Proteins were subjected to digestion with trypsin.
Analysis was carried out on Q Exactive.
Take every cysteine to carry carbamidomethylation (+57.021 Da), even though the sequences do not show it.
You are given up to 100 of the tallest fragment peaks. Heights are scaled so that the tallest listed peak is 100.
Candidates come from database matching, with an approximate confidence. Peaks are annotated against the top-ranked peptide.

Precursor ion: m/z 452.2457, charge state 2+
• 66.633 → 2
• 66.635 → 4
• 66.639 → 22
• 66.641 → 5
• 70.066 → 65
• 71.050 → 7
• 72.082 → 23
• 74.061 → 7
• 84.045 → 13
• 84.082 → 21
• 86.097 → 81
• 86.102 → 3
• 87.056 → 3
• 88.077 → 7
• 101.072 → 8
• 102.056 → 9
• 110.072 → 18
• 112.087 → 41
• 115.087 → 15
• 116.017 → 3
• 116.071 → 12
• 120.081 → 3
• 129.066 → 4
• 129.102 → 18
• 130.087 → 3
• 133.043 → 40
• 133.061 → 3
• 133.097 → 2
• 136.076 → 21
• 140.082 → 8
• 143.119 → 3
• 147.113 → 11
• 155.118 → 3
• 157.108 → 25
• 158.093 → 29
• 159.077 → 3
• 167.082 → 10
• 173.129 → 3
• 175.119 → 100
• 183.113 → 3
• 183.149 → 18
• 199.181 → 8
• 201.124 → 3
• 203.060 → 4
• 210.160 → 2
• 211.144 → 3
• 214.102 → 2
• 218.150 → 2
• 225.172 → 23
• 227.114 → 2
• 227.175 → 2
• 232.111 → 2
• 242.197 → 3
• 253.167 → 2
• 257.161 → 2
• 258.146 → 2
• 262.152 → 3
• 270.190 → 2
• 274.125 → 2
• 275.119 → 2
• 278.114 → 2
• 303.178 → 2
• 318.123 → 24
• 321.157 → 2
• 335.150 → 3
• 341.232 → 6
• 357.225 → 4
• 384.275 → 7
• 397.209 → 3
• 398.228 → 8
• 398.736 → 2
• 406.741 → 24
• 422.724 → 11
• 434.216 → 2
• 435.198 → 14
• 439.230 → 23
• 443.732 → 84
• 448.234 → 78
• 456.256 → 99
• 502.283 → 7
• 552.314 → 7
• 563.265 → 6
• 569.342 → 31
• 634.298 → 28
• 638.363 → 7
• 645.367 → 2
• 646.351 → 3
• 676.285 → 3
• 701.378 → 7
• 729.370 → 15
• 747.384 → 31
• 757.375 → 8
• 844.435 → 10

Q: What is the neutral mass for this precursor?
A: Computed: 902.477 Da. Method: (m/z − 1.00728) × 2.

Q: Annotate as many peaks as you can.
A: y1 +R (175.12) | y2 +C (335.15) | y3 +I (448.23) | y4 +D (563.27) | y5 +A (634.30) | y6 +I (747.38) | b2 +RI (270.19) | b3 +A (341.23) | b4 +D (456.26) | b5 +I (569.34) | b6 +C (729.37) | y1-H2O (157.11) | y1-NH3 (158.09) | y2-NH3 (318.12) | b2-NH3 (253.17) | b4-NH3 (439.23) | b5-NH3 (552.31) | a2 (242.20) | a6 (701.38) | parent-NH3^2 (443.73) | int(IC) (274.13) | imm. L/I (86.10) | imm. R-NH3 (112.09) | imm. C(cam) (133.04)

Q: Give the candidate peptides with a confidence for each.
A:
  RIADICR [0.99]

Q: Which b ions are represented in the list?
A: b2, b3, b4, b5 and b6.